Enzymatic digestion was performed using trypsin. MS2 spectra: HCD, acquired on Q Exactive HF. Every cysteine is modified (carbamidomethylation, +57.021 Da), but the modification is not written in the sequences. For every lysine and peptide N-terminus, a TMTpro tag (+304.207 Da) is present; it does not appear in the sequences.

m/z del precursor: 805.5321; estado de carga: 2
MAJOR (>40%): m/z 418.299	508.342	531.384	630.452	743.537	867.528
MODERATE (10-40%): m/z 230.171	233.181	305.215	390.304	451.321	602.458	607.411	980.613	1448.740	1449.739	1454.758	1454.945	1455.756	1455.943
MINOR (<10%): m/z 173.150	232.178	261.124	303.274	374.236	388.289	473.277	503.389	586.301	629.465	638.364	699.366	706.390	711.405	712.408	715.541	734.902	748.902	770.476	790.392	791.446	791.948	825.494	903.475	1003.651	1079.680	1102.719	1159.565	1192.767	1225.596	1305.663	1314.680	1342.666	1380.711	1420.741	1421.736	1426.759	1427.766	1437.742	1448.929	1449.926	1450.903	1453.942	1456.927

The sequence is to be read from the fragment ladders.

The 2+ precursor ion, m/z 805.5321, has neutral mass 1609.050 Da.

y ions: C-terminus first, starting mass water plus a proton (19.018):
y1 451.321: +432.303 = K(+304.21)
y2 508.342: +57.021 = G
y3 607.411: +99.069 = V
y4 770.476: +163.065 = Y
y5 867.528: +97.052 = P
y6 980.613: +113.085 = L/I
y7 1079.680: +99.067 = V
y8 1192.767: +113.087 = L/I
Step from the last y ion to MH+: 417.29 = L/I with the terminal +304.21

b ions, from the N-terminus, starting at a proton (1.007):
b1 418.299: +417.292 = L/I with the terminal +304.21
b2 531.384: +113.085 = L/I
b3 630.452: +99.068 = V
b4 743.537: +113.085 = L/I
b6 1003.651: +260.114 = possibly L/I + M(+15.99), or P + Y (order not shown)
b7 1102.719: +99.068 = V
MH+ minus water minus the last b ion: 489.33 = possibly G + K(+304.21) (order not shown)

This spectrum was matched to ILVLPYVGK, which has a computed mass of 1609.046 Da. The masses do not tell L from I, so that choice is not read from the ladders.

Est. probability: 99%
Peak identities: 451.32 [y1 +K]; 508.34 [y2 +G]; 607.41 [y3 +V]; 770.48 [y4 +Y]; 867.53 [y5 +P]; 980.61 [y6 +L]; 1079.68 [y7 +V]; 1192.77 [y8 +L]; 418.30 [b1 +I]; 531.38 [b2 +L]; 630.45 [b3 +V]; 743.54 [b4 +L]; 1003.65 [b6 +PY]; 1102.72 [b7 +V]; 390.30 [a1]; 503.39 [a2]; 602.46 [a3]; 715.54 [a4]; 261.12 [internal-PY]; 473.28 [internal-VLPY]; 305.22 [cleaved tag]